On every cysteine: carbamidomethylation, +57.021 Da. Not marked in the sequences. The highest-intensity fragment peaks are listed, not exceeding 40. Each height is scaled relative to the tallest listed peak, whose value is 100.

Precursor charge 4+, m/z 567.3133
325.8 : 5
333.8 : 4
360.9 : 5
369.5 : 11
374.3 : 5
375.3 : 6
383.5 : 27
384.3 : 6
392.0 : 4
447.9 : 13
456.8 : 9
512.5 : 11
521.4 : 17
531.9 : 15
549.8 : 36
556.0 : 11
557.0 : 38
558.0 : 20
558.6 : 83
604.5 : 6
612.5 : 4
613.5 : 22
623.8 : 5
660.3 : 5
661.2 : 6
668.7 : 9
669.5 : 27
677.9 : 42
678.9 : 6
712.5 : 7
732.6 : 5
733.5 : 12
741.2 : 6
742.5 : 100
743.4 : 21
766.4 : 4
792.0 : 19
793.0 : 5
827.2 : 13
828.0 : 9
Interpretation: QK[+4.0251]HSQAVEELAEQLEQTK[+4.0251]R[+6.0201]
Probability: 99%
PTMs: a SILAC label on K2, a SILAC label on K18 and a heavy SILAC label on R19
Chemical formula: C88[13C]6H150[2H]8N30O34
Monoisotopic mass: 2265.2260 Da
Precursor error: -0.8 ppm
Share of listed intensity explained: 34%
Cleavages seen: 3 of 18
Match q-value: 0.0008
Source protein: Myosin-9 (MYH9, P35579)
Location: 1192-1210
Organism: Homo sapiens
Residues whose order the peaks leave open: Q1-A6, E8-L10, A11-R19
Identified fragments:
557.0	y9++
742.5	y12++
792.0	y13++
456.8	b8++ or y7++
521.4	b9++ or y8++
677.9	y11++ or b12++

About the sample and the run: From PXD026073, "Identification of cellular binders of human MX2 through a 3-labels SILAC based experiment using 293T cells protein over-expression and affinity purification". The analysed material came from Homo sapiens. Experimental condition: strain: 293T; material: cell lysate; extract: streptavidin affinity purification. Proteolysis was carried out with trypsin. Spectra were acquired on LTQ Orbitrap Velos. Low-resolution MS/MS; allow 0.5 m/z on fragment masses.